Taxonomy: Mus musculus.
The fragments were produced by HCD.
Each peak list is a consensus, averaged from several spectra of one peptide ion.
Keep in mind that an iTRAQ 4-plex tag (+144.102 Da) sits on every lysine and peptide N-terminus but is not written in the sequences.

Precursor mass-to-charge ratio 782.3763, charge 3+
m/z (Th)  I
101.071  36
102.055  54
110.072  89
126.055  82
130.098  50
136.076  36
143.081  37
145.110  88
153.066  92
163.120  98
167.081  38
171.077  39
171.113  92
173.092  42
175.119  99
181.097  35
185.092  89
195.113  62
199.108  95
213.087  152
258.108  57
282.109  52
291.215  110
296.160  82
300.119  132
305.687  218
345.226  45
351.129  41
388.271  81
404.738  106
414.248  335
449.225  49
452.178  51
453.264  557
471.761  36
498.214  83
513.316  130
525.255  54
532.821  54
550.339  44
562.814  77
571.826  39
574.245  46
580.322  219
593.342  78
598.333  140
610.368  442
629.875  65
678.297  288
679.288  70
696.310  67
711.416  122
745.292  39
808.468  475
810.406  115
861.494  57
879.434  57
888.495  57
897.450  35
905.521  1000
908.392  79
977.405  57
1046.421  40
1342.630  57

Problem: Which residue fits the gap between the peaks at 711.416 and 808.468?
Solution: The gap equals 97.052 and corresponds to proline (P), which has a residue mass of 97.053.

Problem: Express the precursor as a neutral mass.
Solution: A neutral mass of 2344.107 Da follows from (m/z − 1.00728) × 3.

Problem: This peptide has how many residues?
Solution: The peptide is 21 residues long.

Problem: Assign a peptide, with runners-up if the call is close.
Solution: SLS[+79.9663]PSPDSSTAADPPTPPQLR
Chance of being right: 95%

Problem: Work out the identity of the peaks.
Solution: immonium Q at 101.071; int. AA at 143.081; tag ion at 145.110; int. PS-H2O at 167.081; int. PT-CO at 171.113; int. TA at 173.092; y1 at 175.119; int. PT-H2O at 181.097; int. PS at 185.092; int. PP at 195.113; int. PT at 199.108; int. PD at 213.087; int. AAD at 258.108; int. SPD-H2O at 282.109; int. PPT at 296.160; int. SPD at 300.119; y5 2+ at 305.687; b2 at 345.226; y7 2+ at 404.738; b3-H3PO4 at 414.248; y8 2+ at 453.264; y4 at 513.316; y5-NH3 at 593.342; b5-H3PO4 at 598.333; y5 at 610.368; b5-H2O at 678.297; b5 at 696.310; y6 at 711.416; y7 at 808.468; b7-H3PO4 at 810.406; y8-NH3 at 888.495; b8-H3PO4 at 897.450; y8 at 905.521; b7 at 908.392; b8-H2O at 977.405; b13-H3PO4 at 1342.630

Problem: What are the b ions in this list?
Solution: b2, b5 and b7.

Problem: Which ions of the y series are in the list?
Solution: y1, y4, y5, y6, y7 and y8.

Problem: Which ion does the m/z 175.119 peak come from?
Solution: The identity of the m/z 175.119 peak is y1: the last residue (R), charge 1+.